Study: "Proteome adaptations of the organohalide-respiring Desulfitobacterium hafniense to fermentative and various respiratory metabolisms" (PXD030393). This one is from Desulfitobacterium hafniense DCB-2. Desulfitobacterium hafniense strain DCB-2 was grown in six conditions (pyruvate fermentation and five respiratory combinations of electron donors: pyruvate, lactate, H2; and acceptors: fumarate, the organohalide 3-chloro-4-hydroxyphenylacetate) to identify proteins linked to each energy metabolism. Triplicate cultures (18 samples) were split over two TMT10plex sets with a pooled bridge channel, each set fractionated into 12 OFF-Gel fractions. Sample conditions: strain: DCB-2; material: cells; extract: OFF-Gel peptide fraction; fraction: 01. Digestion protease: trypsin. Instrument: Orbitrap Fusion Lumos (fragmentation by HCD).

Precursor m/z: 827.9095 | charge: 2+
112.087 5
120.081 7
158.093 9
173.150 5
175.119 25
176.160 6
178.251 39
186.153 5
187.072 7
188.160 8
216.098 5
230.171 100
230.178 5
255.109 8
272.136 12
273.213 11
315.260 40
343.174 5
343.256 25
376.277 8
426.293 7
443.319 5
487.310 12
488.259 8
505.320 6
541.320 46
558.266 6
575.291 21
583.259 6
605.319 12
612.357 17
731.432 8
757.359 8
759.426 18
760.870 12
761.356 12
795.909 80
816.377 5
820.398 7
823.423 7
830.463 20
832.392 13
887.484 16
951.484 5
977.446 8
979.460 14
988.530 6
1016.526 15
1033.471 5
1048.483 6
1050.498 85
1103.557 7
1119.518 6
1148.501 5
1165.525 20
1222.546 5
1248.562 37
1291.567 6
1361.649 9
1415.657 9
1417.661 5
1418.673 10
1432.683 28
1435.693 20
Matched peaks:
112.087	imm R-17
120.081	imm F
158.093	y1-17
175.119	y1
230.171	whole tag
272.136	y2-17
315.260	a1
343.174	y3-17
343.256	b1
426.293	b2-64
488.259	y4
541.320	b3-64
558.266	y5-17
575.291	y5
605.319	b3
612.357	b4-64
759.426	b5-64
761.356	y7
795.909	prec-64^2
823.423	b5
830.463	b6-64
832.392	y8
887.484	b7-64
951.484	b7
979.460	y9
1016.526	b8-64
1033.471	y10-17
1050.498	y10
1103.557	b9-64
1148.501	y11-17
1165.525	y11
1248.562	y12-64
Interpretation: (tmt)-LM(ox)DAFAGESQANR [very high]
Modifications: a TMT 6/10/11-plex tag on the N-terminus and oxidation on M2 | Elemental formula: C66[13C]4H112N19[15N]O24S | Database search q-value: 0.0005 | From protein: Rubrerythrin (Dhaf_2295, B8FT92) | Neutral mass: 1653.804 Da